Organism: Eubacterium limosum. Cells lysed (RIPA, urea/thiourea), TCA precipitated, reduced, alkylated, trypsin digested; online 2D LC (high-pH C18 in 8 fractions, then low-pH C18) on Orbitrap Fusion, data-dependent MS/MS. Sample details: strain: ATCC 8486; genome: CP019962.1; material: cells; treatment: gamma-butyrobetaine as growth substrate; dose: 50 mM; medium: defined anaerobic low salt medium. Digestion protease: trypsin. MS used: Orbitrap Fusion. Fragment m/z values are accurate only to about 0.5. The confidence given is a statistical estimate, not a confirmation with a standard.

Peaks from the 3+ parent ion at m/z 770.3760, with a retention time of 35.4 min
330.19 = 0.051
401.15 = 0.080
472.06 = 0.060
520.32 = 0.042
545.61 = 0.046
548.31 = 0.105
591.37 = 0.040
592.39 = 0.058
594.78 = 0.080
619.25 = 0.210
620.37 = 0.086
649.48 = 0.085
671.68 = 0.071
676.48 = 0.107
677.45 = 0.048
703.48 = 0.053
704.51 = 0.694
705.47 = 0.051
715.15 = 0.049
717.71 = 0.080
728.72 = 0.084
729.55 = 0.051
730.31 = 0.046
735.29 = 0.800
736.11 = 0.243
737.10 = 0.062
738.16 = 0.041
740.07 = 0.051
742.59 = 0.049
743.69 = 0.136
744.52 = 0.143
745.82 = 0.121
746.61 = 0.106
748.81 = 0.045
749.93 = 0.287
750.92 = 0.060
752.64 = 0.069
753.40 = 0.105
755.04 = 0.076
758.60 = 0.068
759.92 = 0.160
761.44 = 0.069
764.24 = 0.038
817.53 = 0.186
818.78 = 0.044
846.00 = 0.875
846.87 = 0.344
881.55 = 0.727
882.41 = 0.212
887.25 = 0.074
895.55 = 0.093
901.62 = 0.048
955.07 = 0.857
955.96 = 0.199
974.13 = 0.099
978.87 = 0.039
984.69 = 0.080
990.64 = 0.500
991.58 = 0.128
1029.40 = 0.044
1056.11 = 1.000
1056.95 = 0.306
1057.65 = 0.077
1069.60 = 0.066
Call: VVMAFAGDPFIAHEAGC[Carbamidomethyl]EFLK - 99%
Modifications: carbamidomethylation on C17
Monoisotopic mass: 2308.1020 Da
Precursor mass error: +1.8 ppm
Bond coverage: 9 of 20
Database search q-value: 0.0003
Residues whose order the peaks leave open: P9-E14, G16-K21
Peaks accounted for:
330.19 = 0.051 [b3]
401.15 = 0.080 [b4]
472.06 = 0.060 [?]
520.32 = 0.042 [?]
545.61 = 0.046 [?]
548.31 = 0.105 [b5]
591.37 = 0.040 [?]
592.39 = 0.058 [?]
594.78 = 0.080 [?]
619.25 = 0.210 [b6]
620.37 = 0.086 [b6 isotope]
649.48 = 0.085 [?]
671.68 = 0.071 [?]
676.48 = 0.107 [b7]
677.45 = 0.048 [b7 isotope]
703.48 = 0.053 [?]
704.51 = 0.694 [y19+++]
705.47 = 0.051 [?]
715.15 = 0.049 [?]
717.71 = 0.080 [?]
728.72 = 0.084 [?]
729.55 = 0.051 [?]
730.31 = 0.046 [?]
735.29 = 0.800 [?]
736.11 = 0.243 [?]
737.10 = 0.062 [?]
738.16 = 0.041 [?]
740.07 = 0.051 [?]
742.59 = 0.049 [?]
743.69 = 0.136 [b14++]
744.52 = 0.143 [?]
745.82 = 0.121 [?]
746.61 = 0.106 [?]
748.81 = 0.045 [?]
749.93 = 0.287 [?]
750.92 = 0.060 [?]
752.64 = 0.069 [?]
753.40 = 0.105 [y6]
755.04 = 0.076 [?]
758.60 = 0.068 [?]
759.92 = 0.160 [y13++]
761.44 = 0.069 [?]
764.24 = 0.038 [?]
817.53 = 0.186 [y14++]
818.78 = 0.044 [?]
846.00 = 0.875 [y15++]
846.87 = 0.344 [?]
881.55 = 0.727 [y16++]
882.41 = 0.212 [?]
887.25 = 0.074 [?]
895.55 = 0.093 [?]
901.62 = 0.048 [?]
955.07 = 0.857 [y17++]
955.96 = 0.199 [?]
974.13 = 0.099 [?]
978.87 = 0.039 [?]
984.69 = 0.080 [?]
990.64 = 0.500 [y18++]
991.58 = 0.128 [?]
1029.40 = 0.044 [?]
1056.11 = 1.000 [y19++]
1056.95 = 0.306 [?]
1057.65 = 0.077 [?]
1069.60 = 0.066 [?]